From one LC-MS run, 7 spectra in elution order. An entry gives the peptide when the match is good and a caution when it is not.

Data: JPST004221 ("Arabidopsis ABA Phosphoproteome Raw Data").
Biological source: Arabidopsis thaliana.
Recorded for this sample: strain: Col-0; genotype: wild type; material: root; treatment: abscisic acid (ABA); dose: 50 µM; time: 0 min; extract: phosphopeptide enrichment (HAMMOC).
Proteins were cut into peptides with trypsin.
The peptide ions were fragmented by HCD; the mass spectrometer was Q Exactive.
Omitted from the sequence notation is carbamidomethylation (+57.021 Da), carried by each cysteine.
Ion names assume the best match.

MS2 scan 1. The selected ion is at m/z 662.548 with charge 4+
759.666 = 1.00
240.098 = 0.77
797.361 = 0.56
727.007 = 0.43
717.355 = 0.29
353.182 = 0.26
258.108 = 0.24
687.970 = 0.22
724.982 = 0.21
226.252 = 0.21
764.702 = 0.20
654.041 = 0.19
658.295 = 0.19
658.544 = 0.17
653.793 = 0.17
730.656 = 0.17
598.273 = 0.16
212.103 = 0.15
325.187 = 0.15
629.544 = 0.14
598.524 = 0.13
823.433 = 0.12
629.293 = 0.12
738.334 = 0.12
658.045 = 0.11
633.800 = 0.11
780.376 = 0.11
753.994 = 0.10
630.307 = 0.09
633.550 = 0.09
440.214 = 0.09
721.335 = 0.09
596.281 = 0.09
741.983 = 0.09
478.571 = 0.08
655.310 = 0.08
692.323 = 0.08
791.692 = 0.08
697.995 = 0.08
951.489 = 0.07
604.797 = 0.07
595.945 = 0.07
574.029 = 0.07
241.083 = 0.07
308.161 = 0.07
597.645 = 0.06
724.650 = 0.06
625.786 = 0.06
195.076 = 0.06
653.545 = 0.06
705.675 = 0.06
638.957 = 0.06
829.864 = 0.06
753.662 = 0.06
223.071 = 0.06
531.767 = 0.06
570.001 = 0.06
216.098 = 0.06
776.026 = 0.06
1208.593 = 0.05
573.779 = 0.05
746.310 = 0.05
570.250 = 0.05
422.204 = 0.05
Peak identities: y7 at 823.433, y8 +Q at 951.489, y10 +EQ at 1208.593, y10++ at 604.797, y12++ +PQ at 717.355, y12+++ at 478.571, y15+++ +KGS(+79.97) at 595.945, y16+++ +E at 638.957, y17+++ +M(+15.99) at 687.970, y18+++ +Q at 730.656, y19+++ +S at 759.666, y19++++ at 570.001, y20+++ +L at 797.361, y20++++ at 598.273, b2 +EQ at 258.108, y9-NH3++ at 531.767, y10-NH3++ at 596.281, y14-H3PO4++ at 780.376, b2-H2O at 240.098, b2-NH3 at 241.083, b3-H2O at 353.182, b4-H2O at 440.214, precursor-H2O++++ at 658.045, precursor-NH3++++ at 658.295, int. SQ at 216.098, y19++++ iso1 at 570.250, y20++++ iso1 at 598.524, precursor-NH3++++ iso1 at 658.544
Proposed sequence: EQLSQM(+15.99)EKGS(+79.97)PQEQQGNKETFK 98%
Theoretical neutral mass: 2646.1633 Da
Matched intensity: 58%

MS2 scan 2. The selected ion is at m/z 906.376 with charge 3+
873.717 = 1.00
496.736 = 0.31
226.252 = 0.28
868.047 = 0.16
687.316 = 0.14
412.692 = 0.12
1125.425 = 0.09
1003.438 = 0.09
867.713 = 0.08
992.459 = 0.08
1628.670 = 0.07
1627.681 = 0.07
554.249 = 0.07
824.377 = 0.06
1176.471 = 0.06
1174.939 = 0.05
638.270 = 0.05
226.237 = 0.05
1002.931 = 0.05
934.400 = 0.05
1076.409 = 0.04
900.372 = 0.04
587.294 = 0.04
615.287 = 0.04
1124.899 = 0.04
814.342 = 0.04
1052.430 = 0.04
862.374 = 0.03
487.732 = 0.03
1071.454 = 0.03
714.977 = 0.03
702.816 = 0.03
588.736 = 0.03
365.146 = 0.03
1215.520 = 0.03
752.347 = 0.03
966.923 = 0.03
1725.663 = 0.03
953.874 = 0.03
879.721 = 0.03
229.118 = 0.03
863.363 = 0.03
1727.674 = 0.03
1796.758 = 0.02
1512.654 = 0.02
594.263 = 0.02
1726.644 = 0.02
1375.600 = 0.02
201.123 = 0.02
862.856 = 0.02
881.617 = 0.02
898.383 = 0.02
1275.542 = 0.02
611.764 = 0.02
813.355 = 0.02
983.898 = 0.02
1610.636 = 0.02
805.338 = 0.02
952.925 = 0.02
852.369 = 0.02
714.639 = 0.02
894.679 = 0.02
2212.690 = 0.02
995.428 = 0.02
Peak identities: y7 at 687.316, y8 +H at 824.377, y8++ at 412.692, y10 +PA at 992.459, y10++ at 496.736, y11++ +D at 554.249, y12++ +D at 611.764, b3 +YSN at 365.146, b5 +LH at 615.287, b6 +H at 752.347, b8 +NE at 995.428, b10 +GY at 1215.520, b13 +LS(+79.97)D at 1610.636, b14 +D at 1725.663, y10-H2O++ at 487.732, y14-H3PO4++ at 702.816, y18-H3PO4++ at 934.400, y19-H3PO4++ at 1002.931, y20-H3PO4++ at 1071.454, b13-H3PO4 at 1512.654, b14-H3PO4 at 1627.681, b14-H3PO4++ at 814.342, b16-H3PO4++ at 898.383, b17-H3PO4++ at 966.923, a5 at 587.294, precursor-H3PO4+++ at 873.717, precursor-H2O+++ at 900.372, y19-H3PO4++ iso1 at 1003.438
Proposed sequence: YSNLHHNEGYLS(+79.97)DDPAHGSGSSHR 99%
Theoretical neutral mass: 2716.1052 Da
Matched intensity: 62%

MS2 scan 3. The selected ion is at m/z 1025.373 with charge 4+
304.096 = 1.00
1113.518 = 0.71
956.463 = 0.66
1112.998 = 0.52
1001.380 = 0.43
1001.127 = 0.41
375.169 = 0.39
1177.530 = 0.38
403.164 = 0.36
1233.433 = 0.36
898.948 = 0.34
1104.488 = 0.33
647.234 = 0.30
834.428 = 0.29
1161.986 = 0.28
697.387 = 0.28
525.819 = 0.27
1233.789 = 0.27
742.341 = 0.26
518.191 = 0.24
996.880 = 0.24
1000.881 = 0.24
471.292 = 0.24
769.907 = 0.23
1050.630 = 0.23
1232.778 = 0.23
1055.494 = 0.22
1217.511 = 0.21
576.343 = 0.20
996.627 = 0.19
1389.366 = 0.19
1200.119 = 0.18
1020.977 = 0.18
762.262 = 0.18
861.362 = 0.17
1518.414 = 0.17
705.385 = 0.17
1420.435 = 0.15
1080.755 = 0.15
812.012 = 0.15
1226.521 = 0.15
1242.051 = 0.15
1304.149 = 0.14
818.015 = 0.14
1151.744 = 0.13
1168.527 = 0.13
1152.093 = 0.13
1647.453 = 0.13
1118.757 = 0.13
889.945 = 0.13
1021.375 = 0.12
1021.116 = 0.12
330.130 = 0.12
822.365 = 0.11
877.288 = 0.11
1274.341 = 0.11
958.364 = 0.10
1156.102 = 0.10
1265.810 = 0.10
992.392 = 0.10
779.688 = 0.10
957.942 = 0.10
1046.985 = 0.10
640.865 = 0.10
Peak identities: y4 at 471.292, y6 +PE at 697.387, y9 +PKK at 1050.630, y9++ at 525.819, y10++ +T at 576.343, y11++ +E at 640.865, y12++ +E at 705.385, y13++ +E at 769.907, y14++ +E at 834.428, y15++ +E at 898.948, y16++ +D at 956.463, y17++ +E at 1020.977, y18++ +S(+79.97) at 1104.488, y20++ +ED at 1226.521, y20+++ at 818.015, y30+++ at 1232.778, y31+++ +V at 1265.810, y32+++ +D at 1304.149, b3 +GMD at 304.096, b4 +V at 403.164, b5 +D at 518.191, b6 +E at 647.234, b7 +D at 762.262, b8 +D at 877.288, b11 +S(+79.97)DD at 1274.341, b12 +D at 1389.366, b13 +E at 1518.414, b14 +E at 1647.453, y15-H2O++ at 889.945, y18-H3PO4++ at 1055.494, y19-H3PO4++ at 1112.998, y20-H3PO4++ at 1177.530, y20-H2O++ at 1217.511, y21-H3PO4++ at 1242.051, b13-H3PO4 at 1420.435, a4 at 375.169, precursor-H3PO4++++ at 1000.881, precursor-NH3++++ at 1021.116, int. DVD at 330.130, precursor-H3PO4++++ iso1 at 1001.127, precursor-H3PO4++++ iso2 at 1001.380, precursor-NH3++++ iso1 at 1021.375
Proposed sequence: GMDVDEDDS(+79.97)DDDEEEDS(+79.97)EDEEEEETPKKPEPINK 99%
Theoretical neutral mass: 4097.4665 Da
Matched intensity: 72%

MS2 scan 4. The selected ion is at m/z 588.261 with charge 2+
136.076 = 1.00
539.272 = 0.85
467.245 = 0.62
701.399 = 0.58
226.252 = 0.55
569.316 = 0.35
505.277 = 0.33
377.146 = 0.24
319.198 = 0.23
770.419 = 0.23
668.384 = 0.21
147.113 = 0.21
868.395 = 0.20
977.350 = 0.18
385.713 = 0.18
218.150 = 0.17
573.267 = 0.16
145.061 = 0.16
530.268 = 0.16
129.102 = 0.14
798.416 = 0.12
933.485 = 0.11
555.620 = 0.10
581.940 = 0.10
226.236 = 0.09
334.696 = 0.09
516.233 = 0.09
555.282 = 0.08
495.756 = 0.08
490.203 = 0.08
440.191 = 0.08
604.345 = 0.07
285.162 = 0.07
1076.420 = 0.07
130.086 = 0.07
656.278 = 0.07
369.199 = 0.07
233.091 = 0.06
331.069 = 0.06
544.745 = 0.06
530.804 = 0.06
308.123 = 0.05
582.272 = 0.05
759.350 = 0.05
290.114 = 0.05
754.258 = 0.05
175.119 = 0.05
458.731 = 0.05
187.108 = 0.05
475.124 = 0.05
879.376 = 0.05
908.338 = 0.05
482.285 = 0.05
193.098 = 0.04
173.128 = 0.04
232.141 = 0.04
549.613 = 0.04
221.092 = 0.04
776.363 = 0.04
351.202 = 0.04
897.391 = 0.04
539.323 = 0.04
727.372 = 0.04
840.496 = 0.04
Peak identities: y1 +K at 147.113, y2 +A at 218.150, y3 +T at 319.198, y4 +W at 505.277, y5 +V at 604.345, y6 +P at 701.399, y6++ at 351.202, y7 +S(+79.97) at 868.395, y8++ +Y at 516.233, y9++ +G at 544.745, b2 +SG at 145.061, b3 +Y at 308.123, b4 +S(+79.97) at 475.124, y1-H2O at 129.102, y1-NH3 at 130.086, y7-H3PO4 at 770.419, y7-H3PO4++ at 385.713, y8-H3PO4 at 933.485, y8-H3PO4++ at 467.245, y9-H3PO4++ at 495.756, b3-H2O at 290.114, b4-H3PO4 at 377.146, b6-H3PO4 at 573.267, b7-H3PO4 at 759.350, precursor-H3PO4++ at 539.272, int. GY-CO at 193.098, int. GY at 221.092, int. YS(+79.97) at 331.069, Y immonium at 136.076
Proposed sequence: SGYS(+79.97)PVWTAK 99%
Theoretical neutral mass: 1174.5060 Da
Matched intensity: 65%

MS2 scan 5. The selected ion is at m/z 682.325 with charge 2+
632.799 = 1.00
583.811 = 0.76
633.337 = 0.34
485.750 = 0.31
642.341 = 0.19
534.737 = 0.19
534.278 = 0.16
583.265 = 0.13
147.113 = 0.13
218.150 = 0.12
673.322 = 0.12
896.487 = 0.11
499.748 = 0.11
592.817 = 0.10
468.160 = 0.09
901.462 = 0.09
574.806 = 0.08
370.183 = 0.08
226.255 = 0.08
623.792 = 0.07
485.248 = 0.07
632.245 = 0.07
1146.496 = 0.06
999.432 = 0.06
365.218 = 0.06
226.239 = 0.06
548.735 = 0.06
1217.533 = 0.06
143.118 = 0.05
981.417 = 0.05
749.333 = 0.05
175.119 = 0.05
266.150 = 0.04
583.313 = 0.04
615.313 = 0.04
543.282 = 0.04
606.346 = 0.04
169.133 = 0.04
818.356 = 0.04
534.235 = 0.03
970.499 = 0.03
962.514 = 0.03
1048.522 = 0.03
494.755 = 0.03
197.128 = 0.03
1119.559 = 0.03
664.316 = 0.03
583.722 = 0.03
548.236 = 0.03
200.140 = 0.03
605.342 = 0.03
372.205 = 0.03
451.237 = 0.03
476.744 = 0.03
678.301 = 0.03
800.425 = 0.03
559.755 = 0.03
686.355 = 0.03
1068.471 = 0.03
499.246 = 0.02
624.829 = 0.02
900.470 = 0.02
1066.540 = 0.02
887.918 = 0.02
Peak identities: y1 +K at 147.113, y2 +A at 218.150, y3 +F at 365.218, y5 +SY at 615.313, y6 +A at 686.355, y8 +PL at 896.487, b4 at 468.160, b6 +PL at 678.301, b7 +A at 749.333, b9 +SY at 999.432, b10 +F at 1146.496, b11 +A at 1217.533, y2-H2O at 200.140, b4-H3PO4 at 370.183, b8-H2O at 818.356, b9-H2O at 981.417, b10-H3PO4 at 1048.522, b11-H3PO4 at 1119.559, precursor-H3PO4++ at 633.337, precursor-H2O++ at 673.322
Proposed sequence: GSRS(+79.97)PLASYFAK 80%; GS(+79.97)RSPLASYFAK 15%
Too few site-determining ions to place the modification firmly.

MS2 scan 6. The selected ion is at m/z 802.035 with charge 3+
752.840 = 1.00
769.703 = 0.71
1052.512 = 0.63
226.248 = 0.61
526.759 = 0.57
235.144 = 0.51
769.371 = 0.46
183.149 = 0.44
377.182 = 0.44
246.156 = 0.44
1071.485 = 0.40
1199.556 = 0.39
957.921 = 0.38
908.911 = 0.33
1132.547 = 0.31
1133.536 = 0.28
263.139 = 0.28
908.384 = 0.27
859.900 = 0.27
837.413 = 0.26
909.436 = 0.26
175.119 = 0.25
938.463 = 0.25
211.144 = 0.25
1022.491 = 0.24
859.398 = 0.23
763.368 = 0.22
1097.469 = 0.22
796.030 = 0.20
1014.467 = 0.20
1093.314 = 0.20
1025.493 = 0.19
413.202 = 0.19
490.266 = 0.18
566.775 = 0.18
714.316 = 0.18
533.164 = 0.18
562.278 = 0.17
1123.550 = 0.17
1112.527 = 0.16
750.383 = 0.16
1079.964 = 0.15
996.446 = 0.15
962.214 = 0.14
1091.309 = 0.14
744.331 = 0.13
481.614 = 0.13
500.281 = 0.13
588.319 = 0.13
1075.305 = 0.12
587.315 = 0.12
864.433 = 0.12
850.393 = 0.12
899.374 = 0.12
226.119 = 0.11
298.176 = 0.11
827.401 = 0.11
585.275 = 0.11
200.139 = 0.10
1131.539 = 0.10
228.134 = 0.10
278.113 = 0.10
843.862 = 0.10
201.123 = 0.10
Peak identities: y1 +R at 175.119, y14++ at 843.862, y15++ +E at 908.384, y16++ +V at 957.921, y17++ +L at 1014.467, y18++ +N at 1071.485, b2 +VY at 263.139, b3 +N at 377.182, b4 +L at 490.266, y15-H3PO4++ at 859.398, y15-H2O++ at 899.374, y18-H3PO4++ at 1022.491, a2 at 235.144, precursor-H3PO4+++ at 769.371, precursor-H2O+++ at 796.030, precursor-H3PO4+++ iso1 at 769.703, y15-H3PO4++ iso1 at 859.900
Proposed sequence: VYNLVEEEGSLES(+79.97)DDDKVKR 70%; VYNLVEEEGS(+79.97)LESDDDKVKR 15%
Too few site-determining ions to place the modification firmly.
Another precursor seems to contribute: PLSNSVEATS(+79.97)DVAPQIEHSDAR (3+, m/z 801.70): b2 at 211.144, y2 at 246.156, b3 at 298.176, y5 at 585.275, y6 at 714.316, y7 at 827.401, y9 at 1052.512, y10 at 1123.550

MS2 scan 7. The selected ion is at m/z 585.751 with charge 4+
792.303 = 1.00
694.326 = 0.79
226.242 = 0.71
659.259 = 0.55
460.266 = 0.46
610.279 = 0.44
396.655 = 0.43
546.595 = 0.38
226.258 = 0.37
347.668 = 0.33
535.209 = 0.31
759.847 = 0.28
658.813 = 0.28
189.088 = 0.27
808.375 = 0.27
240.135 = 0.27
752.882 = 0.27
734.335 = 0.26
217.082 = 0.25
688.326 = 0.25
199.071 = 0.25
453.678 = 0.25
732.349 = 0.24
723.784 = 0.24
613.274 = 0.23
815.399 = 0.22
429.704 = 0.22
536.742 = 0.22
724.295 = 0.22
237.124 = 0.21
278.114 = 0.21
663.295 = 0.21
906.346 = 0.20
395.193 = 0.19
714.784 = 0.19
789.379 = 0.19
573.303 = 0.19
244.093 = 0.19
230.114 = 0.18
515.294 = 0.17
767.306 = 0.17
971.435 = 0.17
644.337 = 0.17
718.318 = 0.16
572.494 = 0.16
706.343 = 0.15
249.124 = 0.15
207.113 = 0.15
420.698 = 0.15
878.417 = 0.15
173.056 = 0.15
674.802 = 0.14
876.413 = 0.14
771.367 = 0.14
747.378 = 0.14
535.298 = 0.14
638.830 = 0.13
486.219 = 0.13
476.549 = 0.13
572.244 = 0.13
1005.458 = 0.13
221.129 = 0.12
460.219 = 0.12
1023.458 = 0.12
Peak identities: y6 at 792.303, y6++ at 396.655, y7 +N at 906.346, y7++ at 453.678, y8++ +Y at 535.209, y10++ +FT at 659.259, y11++ +E at 723.784, y12++ +S at 767.306, b6 at 706.343, b9 +TSE at 1023.458, y6-H3PO4 at 694.326, y6-H3PO4++ at 347.668, y7-H3PO4 at 808.375, y8-H3PO4 at 971.435, y8-H3PO4++ at 486.219, y9-H3PO4++ at 536.742, y10-H3PO4++ at 610.279, y11-H3PO4++ at 674.802, y11-H2O++ at 714.784, y12-H3PO4++ at 718.318, b2-H2O at 240.135, b4-H2O at 460.219, b5-H2O at 573.303, b6-H2O at 688.326, b7-H2O at 789.379, b7-H2O++ at 395.193, b8-H2O at 876.413, b9-H2O at 1005.458, int. TS at 189.088, int. DT-H2O at 199.071, int. DT at 217.082, int. FT-CO at 221.129, int. FT at 249.124, int. YN at 278.114
Proposed sequence: EKYGLDTSEFTYNPSES(+79.97)HR 55%; EKYGLDTSEFTYNPS(+79.97)ESHR 35%
Too few site-determining ions to place the modification firmly.